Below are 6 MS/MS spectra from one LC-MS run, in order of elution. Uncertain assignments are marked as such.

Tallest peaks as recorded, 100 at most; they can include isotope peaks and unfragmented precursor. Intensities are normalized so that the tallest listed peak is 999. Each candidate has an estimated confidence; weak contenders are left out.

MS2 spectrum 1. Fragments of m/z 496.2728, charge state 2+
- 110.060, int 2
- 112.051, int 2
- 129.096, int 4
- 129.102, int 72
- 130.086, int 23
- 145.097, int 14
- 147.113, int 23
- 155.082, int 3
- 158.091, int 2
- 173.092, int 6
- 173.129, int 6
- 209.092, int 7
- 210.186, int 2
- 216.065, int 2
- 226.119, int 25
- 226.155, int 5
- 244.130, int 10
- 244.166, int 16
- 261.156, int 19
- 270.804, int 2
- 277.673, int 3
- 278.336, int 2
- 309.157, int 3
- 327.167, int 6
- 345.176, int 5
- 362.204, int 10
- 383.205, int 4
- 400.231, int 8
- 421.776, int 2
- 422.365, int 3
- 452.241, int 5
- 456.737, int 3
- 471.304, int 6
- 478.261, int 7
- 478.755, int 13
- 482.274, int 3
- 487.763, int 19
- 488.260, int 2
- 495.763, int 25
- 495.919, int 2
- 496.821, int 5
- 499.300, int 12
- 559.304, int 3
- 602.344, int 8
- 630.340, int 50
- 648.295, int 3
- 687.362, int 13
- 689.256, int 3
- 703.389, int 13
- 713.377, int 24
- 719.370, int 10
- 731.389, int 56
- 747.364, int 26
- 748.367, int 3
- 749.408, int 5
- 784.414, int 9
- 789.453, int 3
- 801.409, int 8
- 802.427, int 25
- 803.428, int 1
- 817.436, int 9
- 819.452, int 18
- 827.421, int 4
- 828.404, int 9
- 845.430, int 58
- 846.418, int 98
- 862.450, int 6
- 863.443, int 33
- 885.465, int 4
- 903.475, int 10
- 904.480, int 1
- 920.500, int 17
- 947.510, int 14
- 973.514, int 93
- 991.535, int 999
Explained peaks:
147.113  y1 +K
261.156  y2 +N
362.204  y3 +T
819.452  y7
920.500  y8 +T
173.092  b2 +AT
244.130  b3 +A
400.231  b4 +R
499.300  b5 +V
630.340  b6 +M
731.389  b7 +T
845.430  b8 +N
129.102  y1-18
130.086  y1-17
345.176  y3-17
802.427  y7-17
903.475  y8-17
452.241  y8-17(2+)
155.082  b2-18
226.119  b3-18
383.205  b4-17
482.274  b5-17
713.377  b7-18
827.421  b8-18
828.404  b8-17
145.097  a2
471.304  a5
602.344  a6
703.389  a7
817.436  a8
487.763  prec-17(2+)
991.535  prec
488.260  prec-17(2+) 13C
803.428  y7-17 13C
904.480  y8-17 13C
Putative peptide: ATARVMTNK [high, 99%]

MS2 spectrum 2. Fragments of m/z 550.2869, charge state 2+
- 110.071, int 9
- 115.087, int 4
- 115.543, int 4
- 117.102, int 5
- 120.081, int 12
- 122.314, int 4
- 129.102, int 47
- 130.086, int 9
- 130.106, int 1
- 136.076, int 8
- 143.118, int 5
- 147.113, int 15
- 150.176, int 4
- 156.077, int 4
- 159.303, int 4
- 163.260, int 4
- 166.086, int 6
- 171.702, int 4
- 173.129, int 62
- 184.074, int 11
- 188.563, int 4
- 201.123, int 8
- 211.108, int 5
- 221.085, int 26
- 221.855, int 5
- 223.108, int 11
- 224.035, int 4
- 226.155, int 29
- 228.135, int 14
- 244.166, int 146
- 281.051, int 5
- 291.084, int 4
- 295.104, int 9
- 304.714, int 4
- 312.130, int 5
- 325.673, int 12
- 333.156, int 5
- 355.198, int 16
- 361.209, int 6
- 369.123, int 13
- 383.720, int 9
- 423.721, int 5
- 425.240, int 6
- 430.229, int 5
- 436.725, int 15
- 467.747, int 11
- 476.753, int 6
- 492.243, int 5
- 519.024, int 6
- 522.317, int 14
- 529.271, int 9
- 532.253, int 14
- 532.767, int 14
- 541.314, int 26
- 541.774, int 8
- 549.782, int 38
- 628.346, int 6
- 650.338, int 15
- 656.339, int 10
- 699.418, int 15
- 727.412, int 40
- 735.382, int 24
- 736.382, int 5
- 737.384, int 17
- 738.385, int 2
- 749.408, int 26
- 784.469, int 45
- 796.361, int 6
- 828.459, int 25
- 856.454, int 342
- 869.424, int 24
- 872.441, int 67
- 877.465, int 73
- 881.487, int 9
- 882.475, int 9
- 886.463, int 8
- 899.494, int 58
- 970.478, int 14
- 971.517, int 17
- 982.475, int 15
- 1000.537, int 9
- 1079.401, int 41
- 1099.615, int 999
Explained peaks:
166.086  y1 +F
223.108  y2 +G
735.382  y6
872.441  y7 +H
436.725  y7(2+)
228.135  b2 +VQ
650.338  b5 +HRE
325.673  b5(2+)
749.408  b6 +V
877.465  b7 +Q
467.747  b8(2+) +G
333.156  y3-18
492.243  y8-17(2+)
211.108  b2-17
430.229  b7-18(2+)
541.774  prec-17(2+)
110.071  imm(H)
120.081  imm(F)
736.382  y6 13C
Putative peptide: VQHREVQGF [fairly high, 90%]
Further peaks fit a co-eluting peptide: SIDGRVVEPK, charge 2, m/z 550.31; its peaks: y1 147.113, b2 201.123, y2 244.166, b5 529.271, b6 628.346, b7 727.412, y7 784.469, b8 856.454, y8 899.494

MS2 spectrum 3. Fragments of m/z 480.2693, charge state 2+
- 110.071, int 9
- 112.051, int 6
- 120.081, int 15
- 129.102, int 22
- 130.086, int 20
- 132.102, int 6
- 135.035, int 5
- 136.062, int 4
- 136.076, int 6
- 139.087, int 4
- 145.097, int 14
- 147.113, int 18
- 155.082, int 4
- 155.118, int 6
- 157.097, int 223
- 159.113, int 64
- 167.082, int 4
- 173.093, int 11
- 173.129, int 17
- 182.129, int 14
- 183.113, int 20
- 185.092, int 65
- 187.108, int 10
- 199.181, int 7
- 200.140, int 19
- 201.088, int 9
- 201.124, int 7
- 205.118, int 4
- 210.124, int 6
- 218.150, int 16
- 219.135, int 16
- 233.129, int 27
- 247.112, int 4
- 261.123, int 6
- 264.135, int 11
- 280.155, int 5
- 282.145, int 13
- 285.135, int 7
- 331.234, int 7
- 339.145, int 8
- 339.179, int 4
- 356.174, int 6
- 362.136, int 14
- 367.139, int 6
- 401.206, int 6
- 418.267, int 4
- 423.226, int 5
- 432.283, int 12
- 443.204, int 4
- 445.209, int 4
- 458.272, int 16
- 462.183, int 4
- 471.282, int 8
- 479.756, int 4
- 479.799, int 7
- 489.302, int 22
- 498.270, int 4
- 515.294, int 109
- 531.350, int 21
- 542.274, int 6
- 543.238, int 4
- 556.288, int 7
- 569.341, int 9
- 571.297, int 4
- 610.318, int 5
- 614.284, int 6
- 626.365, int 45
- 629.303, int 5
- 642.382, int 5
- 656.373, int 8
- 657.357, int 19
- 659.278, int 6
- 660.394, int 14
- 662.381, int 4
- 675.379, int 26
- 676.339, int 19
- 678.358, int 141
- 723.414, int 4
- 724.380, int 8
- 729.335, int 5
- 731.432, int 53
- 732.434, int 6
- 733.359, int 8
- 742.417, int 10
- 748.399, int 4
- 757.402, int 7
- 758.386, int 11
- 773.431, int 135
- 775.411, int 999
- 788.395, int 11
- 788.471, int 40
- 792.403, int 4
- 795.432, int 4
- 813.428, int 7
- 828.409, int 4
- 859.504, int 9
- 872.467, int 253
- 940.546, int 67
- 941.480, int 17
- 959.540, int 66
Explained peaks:
147.113  y1 +K
218.150  y2 +A
331.234  y3 +L
418.267  y4 +S
489.302  y5 +A
626.365  y6 +H
773.431  y7 +F
187.108  b2 +SV
542.274  b5 +FHA
629.303  b6 +S
813.428  b8 +LA
129.102  y1-18
130.086  y1-17
200.140  y2-18
201.124  y2-17
724.380  b7-18
159.113  a2
110.071  imm(H)
120.081  imm(F)
Putative peptide: SVFHASLAK [fairly high, 90%]
Protein match: Solute carrier family 12 member 2 (SLC12A2, P55011)
Further peaks fit a co-eluting peptide: SPPYGPRSV, charge 2, m/z 480.25; its peaks: b2 185.092, y2 205.118, b3 282.145, b4 445.209, y4 458.272, y5 515.294, y6 678.358, y7 775.411, y8 872.467

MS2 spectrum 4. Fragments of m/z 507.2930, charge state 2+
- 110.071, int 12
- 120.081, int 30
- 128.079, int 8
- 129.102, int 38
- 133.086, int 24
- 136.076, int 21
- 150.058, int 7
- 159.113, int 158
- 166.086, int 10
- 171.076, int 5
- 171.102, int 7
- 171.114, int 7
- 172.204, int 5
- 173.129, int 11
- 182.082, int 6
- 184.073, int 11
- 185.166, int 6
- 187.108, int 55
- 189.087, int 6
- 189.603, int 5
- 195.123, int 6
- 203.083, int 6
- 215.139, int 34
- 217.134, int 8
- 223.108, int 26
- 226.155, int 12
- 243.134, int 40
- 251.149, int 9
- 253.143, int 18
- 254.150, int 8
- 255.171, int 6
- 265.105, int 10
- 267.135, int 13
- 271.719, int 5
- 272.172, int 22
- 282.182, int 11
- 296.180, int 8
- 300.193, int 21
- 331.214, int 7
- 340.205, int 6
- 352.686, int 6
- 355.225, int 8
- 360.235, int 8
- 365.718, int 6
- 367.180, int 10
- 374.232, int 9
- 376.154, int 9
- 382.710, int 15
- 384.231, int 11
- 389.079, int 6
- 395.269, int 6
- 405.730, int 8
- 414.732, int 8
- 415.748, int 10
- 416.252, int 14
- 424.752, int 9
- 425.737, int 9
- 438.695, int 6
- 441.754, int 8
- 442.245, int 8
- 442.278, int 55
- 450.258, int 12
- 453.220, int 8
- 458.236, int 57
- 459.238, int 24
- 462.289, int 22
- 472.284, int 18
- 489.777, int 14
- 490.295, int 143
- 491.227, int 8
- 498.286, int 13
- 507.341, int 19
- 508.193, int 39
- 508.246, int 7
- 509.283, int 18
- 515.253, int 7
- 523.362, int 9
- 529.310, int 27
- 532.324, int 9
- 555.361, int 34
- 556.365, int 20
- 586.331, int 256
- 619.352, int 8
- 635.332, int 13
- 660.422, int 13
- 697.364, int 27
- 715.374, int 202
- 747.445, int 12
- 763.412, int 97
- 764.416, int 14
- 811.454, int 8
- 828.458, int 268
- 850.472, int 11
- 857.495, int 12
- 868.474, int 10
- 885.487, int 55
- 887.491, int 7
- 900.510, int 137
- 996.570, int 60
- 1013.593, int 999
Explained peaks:
166.086  y1 +F
267.135  y2 +T
491.227  y4 +HS
885.487  y8
226.155  b2 +KP
523.362  b5 +ALL
660.422  b6 +H
374.232  b7(2+) +S
424.752  b8(2+) +T
365.718  b7-17(2+)
415.748  b8-18(2+)
498.286  prec-18(2+)
110.071  imm(H)
120.081  imm(F)
Putative peptide: KPALLHSTF [medium, 75%] or something unlisted [very low, 25%]

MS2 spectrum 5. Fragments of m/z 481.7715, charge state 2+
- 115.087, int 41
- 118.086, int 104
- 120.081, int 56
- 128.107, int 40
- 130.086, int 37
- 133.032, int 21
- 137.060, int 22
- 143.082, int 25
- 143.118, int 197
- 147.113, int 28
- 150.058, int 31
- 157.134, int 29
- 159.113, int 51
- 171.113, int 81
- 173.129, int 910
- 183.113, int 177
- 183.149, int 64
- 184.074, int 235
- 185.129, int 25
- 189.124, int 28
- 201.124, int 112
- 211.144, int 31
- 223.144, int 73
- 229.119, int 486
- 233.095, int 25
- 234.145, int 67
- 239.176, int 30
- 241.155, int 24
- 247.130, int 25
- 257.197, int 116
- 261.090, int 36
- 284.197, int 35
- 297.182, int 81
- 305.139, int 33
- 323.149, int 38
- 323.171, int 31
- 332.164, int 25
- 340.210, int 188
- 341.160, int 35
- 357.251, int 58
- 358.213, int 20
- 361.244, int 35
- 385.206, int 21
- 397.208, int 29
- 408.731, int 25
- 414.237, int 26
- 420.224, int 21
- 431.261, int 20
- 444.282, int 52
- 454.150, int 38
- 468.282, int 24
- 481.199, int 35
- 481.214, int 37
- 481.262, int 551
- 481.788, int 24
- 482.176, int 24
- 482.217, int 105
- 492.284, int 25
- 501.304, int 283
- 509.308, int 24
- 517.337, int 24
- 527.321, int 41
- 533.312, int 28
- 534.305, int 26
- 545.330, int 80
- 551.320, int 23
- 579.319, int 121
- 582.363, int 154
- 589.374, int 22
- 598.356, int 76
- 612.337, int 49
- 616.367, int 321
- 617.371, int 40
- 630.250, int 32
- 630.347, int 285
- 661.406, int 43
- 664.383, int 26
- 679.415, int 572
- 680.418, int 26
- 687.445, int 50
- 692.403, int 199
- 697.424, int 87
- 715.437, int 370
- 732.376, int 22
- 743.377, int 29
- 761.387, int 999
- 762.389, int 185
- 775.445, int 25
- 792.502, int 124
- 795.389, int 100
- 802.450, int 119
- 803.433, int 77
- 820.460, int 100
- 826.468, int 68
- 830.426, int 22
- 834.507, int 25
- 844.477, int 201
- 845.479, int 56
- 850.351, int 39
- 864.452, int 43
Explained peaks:
147.113  y1 +K
361.244  y3 +TL
492.284  y4 +M
579.319  y5 +S
692.403  y6 +L
820.460  y7 +Q
143.082  b2 +AA
130.086  y1-17
802.450  y7-18
803.433  y7-17
115.087  a2
Putative peptide: AAQLSMTLK [fairly high, 90%]
Protein match: E3 ubiquitin-protein transferase MAEA (MAEA, Q7L5Y9)

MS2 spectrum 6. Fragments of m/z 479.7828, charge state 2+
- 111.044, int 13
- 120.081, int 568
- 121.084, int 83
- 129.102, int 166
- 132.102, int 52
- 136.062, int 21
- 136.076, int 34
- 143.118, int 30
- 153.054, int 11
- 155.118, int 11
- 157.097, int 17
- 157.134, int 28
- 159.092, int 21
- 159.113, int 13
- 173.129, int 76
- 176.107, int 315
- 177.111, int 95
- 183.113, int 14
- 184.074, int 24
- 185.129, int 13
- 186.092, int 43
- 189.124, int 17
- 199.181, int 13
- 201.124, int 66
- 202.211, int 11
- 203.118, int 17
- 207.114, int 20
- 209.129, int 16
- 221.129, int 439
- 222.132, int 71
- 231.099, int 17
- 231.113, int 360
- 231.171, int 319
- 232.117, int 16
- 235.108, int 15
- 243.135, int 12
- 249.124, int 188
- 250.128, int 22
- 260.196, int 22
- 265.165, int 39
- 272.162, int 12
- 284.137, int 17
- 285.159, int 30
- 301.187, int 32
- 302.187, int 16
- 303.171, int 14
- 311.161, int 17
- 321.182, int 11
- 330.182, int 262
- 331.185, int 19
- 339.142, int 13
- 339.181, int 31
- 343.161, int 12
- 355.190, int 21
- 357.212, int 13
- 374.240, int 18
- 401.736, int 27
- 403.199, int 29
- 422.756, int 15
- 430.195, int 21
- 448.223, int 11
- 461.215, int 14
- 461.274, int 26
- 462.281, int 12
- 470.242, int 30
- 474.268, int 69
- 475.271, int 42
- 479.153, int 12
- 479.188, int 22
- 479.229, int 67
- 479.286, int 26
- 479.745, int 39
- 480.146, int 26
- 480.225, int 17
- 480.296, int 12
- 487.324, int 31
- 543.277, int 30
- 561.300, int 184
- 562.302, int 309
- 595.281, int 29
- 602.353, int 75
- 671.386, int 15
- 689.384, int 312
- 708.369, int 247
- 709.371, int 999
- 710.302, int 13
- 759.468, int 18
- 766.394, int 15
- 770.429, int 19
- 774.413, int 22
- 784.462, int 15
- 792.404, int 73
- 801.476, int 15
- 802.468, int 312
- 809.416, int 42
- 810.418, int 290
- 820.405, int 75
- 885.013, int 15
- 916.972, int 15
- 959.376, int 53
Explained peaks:
260.196  y2 +LK
374.240  y3 +N
487.324  y4 +I
602.353  y5 +D
689.384  y6 +S
802.468  y7 +L
401.736  y7(2+)
157.097  b2 +GV
357.212  b4 +LS
784.462  y7-18
129.102  a2
Putative peptide: GVLSDINLK [fairly high, 90%]
Protein match: Neuroepithelial cell-transforming gene 1 protein (NET1, Q7Z628)

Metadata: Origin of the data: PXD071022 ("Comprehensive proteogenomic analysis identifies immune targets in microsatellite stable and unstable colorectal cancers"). Sampled organism(s): Homo sapiens. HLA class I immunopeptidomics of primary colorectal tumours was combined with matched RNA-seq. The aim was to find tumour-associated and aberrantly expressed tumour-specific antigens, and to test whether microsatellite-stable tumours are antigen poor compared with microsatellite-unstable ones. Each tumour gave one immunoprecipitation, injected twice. Conditions of this sample: material: primary tumor tissue (colon); clinical group: gastrointestinal stromal tumor; extract: HLA class I peptides (W6/32 immunoprecipitation). The peptides were analyzed without enzymatic digestion. The peptides were measured on Orbitrap Ascend.